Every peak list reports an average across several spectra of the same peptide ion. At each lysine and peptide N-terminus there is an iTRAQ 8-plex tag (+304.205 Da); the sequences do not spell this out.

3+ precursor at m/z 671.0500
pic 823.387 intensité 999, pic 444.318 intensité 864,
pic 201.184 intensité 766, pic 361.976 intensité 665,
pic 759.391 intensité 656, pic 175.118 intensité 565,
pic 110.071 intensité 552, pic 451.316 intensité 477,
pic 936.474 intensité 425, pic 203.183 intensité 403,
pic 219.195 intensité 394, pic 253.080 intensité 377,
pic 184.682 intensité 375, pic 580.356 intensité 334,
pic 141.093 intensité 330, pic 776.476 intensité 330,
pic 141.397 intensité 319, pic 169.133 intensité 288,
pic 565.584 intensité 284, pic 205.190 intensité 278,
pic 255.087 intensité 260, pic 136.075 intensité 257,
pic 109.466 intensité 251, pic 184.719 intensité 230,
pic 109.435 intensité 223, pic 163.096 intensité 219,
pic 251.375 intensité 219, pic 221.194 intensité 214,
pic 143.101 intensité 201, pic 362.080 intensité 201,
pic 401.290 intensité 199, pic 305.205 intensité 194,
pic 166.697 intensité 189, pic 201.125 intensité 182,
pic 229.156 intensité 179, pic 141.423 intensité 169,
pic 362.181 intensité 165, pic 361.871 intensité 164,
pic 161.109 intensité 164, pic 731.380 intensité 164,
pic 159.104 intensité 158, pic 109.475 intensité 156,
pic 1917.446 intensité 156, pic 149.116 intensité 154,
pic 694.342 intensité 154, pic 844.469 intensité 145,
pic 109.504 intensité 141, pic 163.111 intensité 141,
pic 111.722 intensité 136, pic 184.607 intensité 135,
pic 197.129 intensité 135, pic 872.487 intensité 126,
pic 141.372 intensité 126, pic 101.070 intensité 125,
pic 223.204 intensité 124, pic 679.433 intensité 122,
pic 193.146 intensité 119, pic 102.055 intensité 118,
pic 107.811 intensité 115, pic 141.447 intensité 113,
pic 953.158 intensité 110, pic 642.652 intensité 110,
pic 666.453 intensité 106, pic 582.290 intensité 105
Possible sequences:
- GM(+15.99)AGGEIVVTPVEK | 99%
PTMs: oxidation on M2
Formula: C74[13C]14H151N21[15N]2O27S
Monoisotopic mass: 2010.1281 Da
Intensity explained: 21%
Species: Arabidopsis thaliana
Order taken from the database: G1-G5, V8-T10
Peak annotations: 823.387 = b6, 759.391 = b6-CH4SO, 451.316 = y1, 936.474 = b7, 580.356 = y2, 776.476 = y4, 694.342 = b5, 679.433 = y3, 102.055 = immonium E

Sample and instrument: The biological material was derived from Arabidopsis thaliana. Fragmentation was carried out by HCD.